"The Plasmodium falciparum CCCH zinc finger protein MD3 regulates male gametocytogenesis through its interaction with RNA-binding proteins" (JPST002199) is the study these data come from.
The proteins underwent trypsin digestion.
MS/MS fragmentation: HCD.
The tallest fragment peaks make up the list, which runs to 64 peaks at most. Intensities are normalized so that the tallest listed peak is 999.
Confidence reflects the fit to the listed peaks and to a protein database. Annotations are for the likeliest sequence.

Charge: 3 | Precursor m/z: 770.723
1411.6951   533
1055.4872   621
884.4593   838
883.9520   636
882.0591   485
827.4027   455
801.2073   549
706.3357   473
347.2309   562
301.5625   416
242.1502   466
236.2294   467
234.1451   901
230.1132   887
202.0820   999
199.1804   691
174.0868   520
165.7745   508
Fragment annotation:
m/z 234.1451: y2
m/z 347.2309: y3
m/z 827.4027: y7
m/z 1055.4872: y9
m/z 1411.6951: y12
m/z 706.3357: y12++
m/z 883.9520: y15++
m/z 202.0820: b2
m/z 174.0868: a2
m/z 230.1132: internal TQ
m/z 242.1502: internal QI
m/z 884.4593: y15++ M+1
Best candidate: NSTQIIIENNKNNDTTYISK
Conf.: 90%
Chemical formula: C97H160N28O37; Calculated monoisotopic mass: 2309.1499 Da; Explained intensity: 72%; Cleavages seen: 7 of 19; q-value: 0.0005; Order taken from the database: N1-S2, T3-I5, I6-E8, N9-K11, D14-Y17, S19-K20